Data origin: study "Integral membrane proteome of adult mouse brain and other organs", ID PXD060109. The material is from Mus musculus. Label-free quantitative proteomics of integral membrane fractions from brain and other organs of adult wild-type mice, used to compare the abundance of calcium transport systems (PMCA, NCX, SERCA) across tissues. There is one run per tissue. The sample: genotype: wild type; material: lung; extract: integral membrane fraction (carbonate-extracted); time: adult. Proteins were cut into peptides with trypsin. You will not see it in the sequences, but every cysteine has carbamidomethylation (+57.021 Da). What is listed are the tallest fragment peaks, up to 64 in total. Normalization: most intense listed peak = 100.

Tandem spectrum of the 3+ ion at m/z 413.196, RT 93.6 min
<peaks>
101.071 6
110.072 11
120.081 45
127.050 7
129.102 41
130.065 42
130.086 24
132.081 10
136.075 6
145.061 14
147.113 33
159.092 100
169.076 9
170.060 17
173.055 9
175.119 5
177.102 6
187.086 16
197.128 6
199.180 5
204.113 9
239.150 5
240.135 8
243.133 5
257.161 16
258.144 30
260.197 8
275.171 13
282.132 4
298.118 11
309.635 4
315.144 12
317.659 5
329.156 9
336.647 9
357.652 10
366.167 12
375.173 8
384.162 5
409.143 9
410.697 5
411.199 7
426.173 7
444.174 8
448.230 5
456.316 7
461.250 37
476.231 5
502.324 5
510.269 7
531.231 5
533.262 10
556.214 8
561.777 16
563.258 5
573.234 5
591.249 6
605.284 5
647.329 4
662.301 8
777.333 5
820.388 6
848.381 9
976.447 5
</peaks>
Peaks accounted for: 147.113 y1 +K, 275.171 y2 +Q, 461.250 y3 +W, 647.329 y4 +W, 533.262 y7 2+ +DRF, 561.777 y8 2+ +G, 173.055 b2 +DG, 591.249 b5 +DRF, 777.333 b6 +W, 129.102 y1-H2O, 130.086 y1-NH3, 257.161 y2-H2O, 258.144 y2-NH3, 426.173 b4-H2O, 145.061 a2, 563.258 a5, 315.144 internal WQ, 329.156 internal GDR, 605.284 internal DRFW, 101.071 immonium Q, 120.081 immonium F, 159.092 immonium W
Top hit: DGDRFWWQK
Conf.: near certain
Modified residues: none | Chemical formula: C58H76N16O15 | Bonds covered: 6 of 8 | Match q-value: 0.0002 | Source protein: Eosinophil peroxidase (Epx, P49290) | Position in protein: 647-655 | Observed mass: 1236.566 Da | Order not fixed by the main ion series: D3-F5